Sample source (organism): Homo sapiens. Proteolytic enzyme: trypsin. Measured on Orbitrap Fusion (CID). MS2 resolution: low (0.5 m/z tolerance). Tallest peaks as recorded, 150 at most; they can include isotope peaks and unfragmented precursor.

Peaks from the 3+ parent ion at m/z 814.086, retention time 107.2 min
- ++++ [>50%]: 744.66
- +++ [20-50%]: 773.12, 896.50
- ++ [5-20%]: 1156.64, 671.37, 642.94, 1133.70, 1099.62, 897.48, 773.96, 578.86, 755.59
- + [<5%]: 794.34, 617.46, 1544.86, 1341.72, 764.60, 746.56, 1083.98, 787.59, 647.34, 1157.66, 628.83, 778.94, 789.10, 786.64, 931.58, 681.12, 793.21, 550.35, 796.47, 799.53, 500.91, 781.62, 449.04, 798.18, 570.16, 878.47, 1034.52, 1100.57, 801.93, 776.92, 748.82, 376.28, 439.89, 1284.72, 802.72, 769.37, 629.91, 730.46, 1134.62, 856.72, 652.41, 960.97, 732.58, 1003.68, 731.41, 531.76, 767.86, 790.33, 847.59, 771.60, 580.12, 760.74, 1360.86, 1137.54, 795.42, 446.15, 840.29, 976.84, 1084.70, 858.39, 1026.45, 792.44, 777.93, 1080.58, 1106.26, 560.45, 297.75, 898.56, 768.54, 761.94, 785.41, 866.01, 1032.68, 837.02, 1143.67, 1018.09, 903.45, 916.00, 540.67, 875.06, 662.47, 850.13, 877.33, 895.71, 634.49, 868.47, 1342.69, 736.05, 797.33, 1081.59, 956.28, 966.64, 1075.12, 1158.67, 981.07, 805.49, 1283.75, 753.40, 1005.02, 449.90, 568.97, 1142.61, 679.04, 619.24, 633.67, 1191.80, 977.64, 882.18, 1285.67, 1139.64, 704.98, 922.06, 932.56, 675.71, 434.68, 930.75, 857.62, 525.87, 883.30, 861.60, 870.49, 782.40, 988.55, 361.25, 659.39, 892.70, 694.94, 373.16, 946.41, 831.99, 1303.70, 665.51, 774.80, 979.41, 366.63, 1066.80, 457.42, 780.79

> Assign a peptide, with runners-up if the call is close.
[TMT6plex]-HLNSSQPSGFGPANSLEDVVR
How sure: 0.99

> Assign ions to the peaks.
550.35 is y10^2+, 578.86 is y11^2+, 617.46 is y5, 642.94 is b10^2+, 652.41 is y12^2+, 671.37 is b11^2+, 681.12 is y13^2+, 730.46 is y6, 755.59 is b13^2+, 773.12 is y15^2+, 799.53 is y7-H2O, 878.47 is b6-H2O, 896.50 is b6, 897.48 is b6 iso1, 931.58 is y8, 932.56 is y8 iso1, 1034.52 is b18^2+, 1083.98 is b19^2+, 1099.62 is y10, 1100.57 is y10 iso1, 1133.70 is b20^2+, 1156.64 is y11, 1157.66 is y11 iso1, 1284.72 is b10, 1285.67 is b10 iso1, 1341.72 is b11, 1342.69 is b11 iso1, 1544.86 is y15